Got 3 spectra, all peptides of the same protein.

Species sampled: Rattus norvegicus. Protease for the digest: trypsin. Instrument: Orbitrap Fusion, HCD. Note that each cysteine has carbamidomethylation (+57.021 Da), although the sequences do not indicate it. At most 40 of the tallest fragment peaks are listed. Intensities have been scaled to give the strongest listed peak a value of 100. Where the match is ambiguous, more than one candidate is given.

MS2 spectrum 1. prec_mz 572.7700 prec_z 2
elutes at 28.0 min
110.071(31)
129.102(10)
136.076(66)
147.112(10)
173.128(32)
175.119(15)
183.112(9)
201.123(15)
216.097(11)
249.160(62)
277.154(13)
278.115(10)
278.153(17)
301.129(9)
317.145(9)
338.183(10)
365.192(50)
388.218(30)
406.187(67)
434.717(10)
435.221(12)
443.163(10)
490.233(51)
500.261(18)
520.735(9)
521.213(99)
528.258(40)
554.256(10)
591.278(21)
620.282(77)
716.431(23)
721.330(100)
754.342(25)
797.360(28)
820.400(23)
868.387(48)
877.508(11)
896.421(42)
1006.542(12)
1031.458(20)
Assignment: IYNYTPDMK, probability 0.99
Annotation:
147.112	y1
278.153	y2
490.233	y4
591.278	y5
754.342	y6
868.387	y7
1031.458	y8
277.154	b2
554.256	b4
129.102	y1-H2O
249.160	a2
136.076	immonium Y

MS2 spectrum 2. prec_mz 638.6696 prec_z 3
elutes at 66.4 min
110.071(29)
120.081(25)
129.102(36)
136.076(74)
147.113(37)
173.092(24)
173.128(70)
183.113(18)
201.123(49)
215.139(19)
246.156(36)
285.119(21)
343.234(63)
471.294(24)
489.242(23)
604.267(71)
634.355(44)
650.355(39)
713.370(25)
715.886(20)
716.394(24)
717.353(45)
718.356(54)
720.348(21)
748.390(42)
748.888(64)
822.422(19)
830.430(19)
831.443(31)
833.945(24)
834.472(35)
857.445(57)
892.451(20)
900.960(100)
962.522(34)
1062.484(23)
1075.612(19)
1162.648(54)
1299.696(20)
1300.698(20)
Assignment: LSADDIHSIQSLYGAPVK, probability 0.99
Annotation:
147.113	y1
343.234	y3
471.294	y5
634.355	y6
834.472	y8
962.522	y9
1075.612	y10
1162.648	y11
1299.696	y12
650.355	y12++
857.445	y16++
900.960	y17++
201.123	b2
129.102	y1-H2O
892.451	y17-NH3++
183.113	b2-H2O
173.128	a2
110.071	immonium H
136.076	immonium Y
1300.698	y12 isotope

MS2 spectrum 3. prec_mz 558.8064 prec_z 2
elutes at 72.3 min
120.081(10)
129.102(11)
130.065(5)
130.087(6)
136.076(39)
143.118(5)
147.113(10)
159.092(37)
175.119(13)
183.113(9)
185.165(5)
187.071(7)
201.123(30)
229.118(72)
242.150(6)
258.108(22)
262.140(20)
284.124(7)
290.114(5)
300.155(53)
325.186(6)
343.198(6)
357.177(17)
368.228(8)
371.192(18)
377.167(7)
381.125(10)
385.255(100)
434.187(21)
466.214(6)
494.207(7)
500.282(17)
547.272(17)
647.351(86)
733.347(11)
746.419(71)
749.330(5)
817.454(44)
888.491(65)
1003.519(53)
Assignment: IDAAVFDPLR, probability 0.99
Annotation:
175.119	y1
385.255	y3
500.282	y4
647.351	y5
746.419	y6
817.454	y7
888.491	y8
1003.519	y9
229.118	b2
300.155	b3
371.192	b4
368.228	y3-NH3
201.123	a2
343.198	a4
187.071	internal DA
242.150	internal AAV
258.108	internal DAA
357.177	internal DAAV
120.081	immonium F

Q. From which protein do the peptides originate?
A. Macrophage metalloelastase (Mmp12, Q63341).

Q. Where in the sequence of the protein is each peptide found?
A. IYNYTPDMK (114-122), LSADDIHSIQSLYGAPVK (246-263), IDAAVFDPLR (376-385).

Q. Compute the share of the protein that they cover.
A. 8% (37 of 465 residues).